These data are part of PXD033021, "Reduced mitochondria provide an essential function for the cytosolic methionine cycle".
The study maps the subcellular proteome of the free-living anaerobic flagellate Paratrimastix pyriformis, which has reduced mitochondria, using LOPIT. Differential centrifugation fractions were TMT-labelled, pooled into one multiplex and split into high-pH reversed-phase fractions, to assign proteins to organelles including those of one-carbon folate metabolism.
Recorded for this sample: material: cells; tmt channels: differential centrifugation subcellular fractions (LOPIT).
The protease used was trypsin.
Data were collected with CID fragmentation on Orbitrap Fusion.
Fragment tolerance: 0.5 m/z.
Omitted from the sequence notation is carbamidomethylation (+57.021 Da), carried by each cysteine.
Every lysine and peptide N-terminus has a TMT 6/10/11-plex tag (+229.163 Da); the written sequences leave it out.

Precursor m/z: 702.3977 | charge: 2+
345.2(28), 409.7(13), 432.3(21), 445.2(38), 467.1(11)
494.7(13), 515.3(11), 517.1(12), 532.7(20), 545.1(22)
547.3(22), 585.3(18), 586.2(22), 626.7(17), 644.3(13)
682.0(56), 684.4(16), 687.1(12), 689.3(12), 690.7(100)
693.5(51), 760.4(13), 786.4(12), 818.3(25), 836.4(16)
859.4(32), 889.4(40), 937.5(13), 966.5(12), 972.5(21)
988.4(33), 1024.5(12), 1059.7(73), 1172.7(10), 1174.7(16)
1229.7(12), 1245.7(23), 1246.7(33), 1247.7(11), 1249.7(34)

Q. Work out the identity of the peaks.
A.
- y5, 515.3
- y6 +A, 586.2
- y8 +CL, 859.4
- y9 +I, 972.5
- y10 +S, 1059.7
- b2 +DS, 432.3
- b3 +I, 545.1
- b5 +CL, 818.3
- b6 +A, 889.4
- b7 +V, 988.4
- b9 +AI, 1172.7
- b10 +G, 1229.7
- b4-H2O, 687.1
- a3, 517.1
- y3 or b1, 345.2
- p-H2O++, 693.5

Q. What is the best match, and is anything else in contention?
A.
1. DSICLAVAIGR: 99%

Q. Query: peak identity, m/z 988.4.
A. m/z 988.4 = b7; the first 7 residues (DSICLAV), charge 1+.

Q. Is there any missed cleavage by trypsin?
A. Missed sites: 0.

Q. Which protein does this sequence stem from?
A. Equilibrative Nucleoside Transporter (PAPYR_2860, A0ABQ8UUF7), residues 368 to 378.